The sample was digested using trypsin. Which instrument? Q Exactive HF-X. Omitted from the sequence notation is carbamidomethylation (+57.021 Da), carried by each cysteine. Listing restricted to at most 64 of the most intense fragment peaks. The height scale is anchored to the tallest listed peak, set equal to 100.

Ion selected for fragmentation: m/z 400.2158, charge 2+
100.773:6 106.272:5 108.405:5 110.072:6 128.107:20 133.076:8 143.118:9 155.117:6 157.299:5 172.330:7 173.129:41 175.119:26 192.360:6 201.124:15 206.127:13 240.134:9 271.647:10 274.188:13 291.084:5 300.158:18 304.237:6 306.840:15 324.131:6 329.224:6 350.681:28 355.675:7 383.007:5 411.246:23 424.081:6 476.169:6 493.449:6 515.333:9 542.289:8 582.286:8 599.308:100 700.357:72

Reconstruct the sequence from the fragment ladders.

Given a precursor m/z of 400.2158 and a charge of 2+, the neutral mass equals 798.417 Da.

From a start of water plus a proton (19.018), the y ions read from the C-terminal end:
y1 175.119: +156.101 = R
y2 274.188: +99.069 = V
y3 411.246: +137.058 = H
y4 542.289: +131.043 = M
y5 599.308: +57.019 = G
y6 700.357: +101.049 = T
MH+ exceeds the last y ion by 99.07, corresponding to V

The spectrum matches VTGMHVR, whose calculated mass is 798.417 Da.

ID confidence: firm, 99%
Peak assignments: 110.072 is immonium H, 173.129 is a2, 175.119 is y1, 201.124 is b2, 240.134 is b3-H2O, 271.647 is y4(2+), 274.188 is y2, 300.158 is y5(2+), 350.681 is y6(2+), 411.246 is y3, 542.289 is y4, 582.286 is y5-NH3, 599.308 is y5, 700.357 is y6